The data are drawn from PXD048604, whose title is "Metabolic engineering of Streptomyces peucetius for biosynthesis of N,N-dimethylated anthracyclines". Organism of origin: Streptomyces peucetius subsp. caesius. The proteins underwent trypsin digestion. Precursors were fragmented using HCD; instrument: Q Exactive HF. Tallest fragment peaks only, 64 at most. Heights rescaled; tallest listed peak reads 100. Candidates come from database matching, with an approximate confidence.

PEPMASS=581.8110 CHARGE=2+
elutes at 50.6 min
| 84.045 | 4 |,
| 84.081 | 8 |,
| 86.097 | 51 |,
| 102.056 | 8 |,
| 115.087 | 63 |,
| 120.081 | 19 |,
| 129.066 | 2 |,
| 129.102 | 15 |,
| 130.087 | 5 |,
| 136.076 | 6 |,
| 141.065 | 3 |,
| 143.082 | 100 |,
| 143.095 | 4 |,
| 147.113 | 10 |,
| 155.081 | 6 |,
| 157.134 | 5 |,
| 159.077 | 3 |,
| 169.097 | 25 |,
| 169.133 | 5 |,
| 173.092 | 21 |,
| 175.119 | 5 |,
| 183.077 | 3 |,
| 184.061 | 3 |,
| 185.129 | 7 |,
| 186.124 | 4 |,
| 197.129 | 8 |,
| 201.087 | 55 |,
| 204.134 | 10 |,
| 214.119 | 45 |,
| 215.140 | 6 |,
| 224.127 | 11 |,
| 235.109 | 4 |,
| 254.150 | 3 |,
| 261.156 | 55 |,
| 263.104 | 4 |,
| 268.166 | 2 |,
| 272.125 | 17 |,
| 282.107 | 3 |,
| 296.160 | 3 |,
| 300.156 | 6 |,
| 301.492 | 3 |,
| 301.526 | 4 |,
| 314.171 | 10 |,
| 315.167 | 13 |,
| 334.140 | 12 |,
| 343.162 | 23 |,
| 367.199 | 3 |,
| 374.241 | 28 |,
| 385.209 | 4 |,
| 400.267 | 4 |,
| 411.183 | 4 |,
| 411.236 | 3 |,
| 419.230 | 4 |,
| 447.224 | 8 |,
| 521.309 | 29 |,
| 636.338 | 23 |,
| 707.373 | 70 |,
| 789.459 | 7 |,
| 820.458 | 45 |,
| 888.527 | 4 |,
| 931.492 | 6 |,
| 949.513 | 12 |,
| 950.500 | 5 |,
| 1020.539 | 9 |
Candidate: AAAEIADFLGGK
Reliability: 0.99
Monoisotopic mass: 1161.6030 Da
Matched intensity: 84%
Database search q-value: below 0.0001
From protein: Pyruvate kinase (pyk, A0ABY6IF33)
Protein positions: 360-371
Protein's organism: Streptomyces peucetius
Neutral mass: 1161.607 Da
Annotation: {"y1": 147.113, "y2": 204.134, "y3": 261.156, "y4": 374.241, "y5": 521.309, "y6": 636.338, "y7": 707.373, "y8": 820.458, "y10": 1020.539, "b2": 143.082, "b3": 214.119, "b4": 343.162, "y1-H2O": 129.102, "y1-NH3": 130.087, "y9-H2O": 931.492, "a2": 115.087, "a3": 186.124, "a4": 315.167, "internal-IA-CO": 157.134, "internal-AE-CO": 173.092, "internal-AE-H2O": 183.077, "internal-IA": 185.129, "internal-AE": 201.087, "internal-DF-CO": 235.109, "internal-DF": 263.104, "internal-AAE": 272.125, "internal-AEI-H2O": 296.160, "internal-IAD": 300.156, "internal-AEI": 314.171, "internal-ADF": 334.140, "internal-AAEI": 385.209, "internal-IADF": 447.224, "E-H2O immonium": 84.045, "K-NH3 immonium": 84.081, "L/I immonium": 86.097, "E immonium": 102.056, "F immonium": 120.081}